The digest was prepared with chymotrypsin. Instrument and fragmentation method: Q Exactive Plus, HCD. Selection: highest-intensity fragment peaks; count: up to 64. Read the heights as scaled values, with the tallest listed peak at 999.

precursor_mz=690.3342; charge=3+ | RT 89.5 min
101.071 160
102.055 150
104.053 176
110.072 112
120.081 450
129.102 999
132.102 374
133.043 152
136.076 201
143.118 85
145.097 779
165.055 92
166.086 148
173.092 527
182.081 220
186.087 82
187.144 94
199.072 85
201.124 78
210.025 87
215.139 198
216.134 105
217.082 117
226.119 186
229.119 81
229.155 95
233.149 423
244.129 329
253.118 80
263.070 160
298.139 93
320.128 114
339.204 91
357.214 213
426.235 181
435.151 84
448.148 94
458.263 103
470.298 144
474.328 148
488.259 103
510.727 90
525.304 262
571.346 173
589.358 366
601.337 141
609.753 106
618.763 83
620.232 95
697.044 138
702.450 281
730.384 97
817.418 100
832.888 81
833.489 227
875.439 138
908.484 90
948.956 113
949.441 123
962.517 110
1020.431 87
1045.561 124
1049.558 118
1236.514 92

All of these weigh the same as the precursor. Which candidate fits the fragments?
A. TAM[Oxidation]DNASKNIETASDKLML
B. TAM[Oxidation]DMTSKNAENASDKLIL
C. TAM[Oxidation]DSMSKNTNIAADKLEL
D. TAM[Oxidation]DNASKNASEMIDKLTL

The answer is D. b and y ion matches: 7 for A, 6 for B, 6 for C and 18 for D.

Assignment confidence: 0.99
Peak labels: 132.102 -> y_1; 233.149 -> y_2; 474.328 -> y_4; 589.358 -> y_5; 702.450 -> y_6; 833.489 -> y_7; 962.517 -> y_8; 1049.558 -> y_9; 875.439 -> y_16++; 948.956 -> y_17++; 173.092 -> b_2; 320.128 -> b_3; 435.151 -> b_4; 620.232 -> b_6; 1020.431 -> b_10; 510.727 -> b_10++; 1236.514 -> b_12; 618.763 -> b_12++; 215.139 -> y_2-H2O; 229.155 -> y_4-NH3++; 571.346 -> y_5-H2O; 609.753 -> b_12-H2O++; 145.097 -> a_2; 186.087 -> NA internal; 199.072 -> SE-H2O internal; 201.124 -> ID-CO internal; 216.134 -> SK internal; 217.082 -> SE internal; 229.119 -> ID internal; 244.129 -> DK internal; 263.070 -> M[Oxidation]D internal; 357.214 -> IDK internal; 448.148 -> AM[Oxidation]DN internal; 458.263 -> DKLT internal; 470.298 -> IDKL internal; 102.055 -> imm. E; 104.053 -> imm. M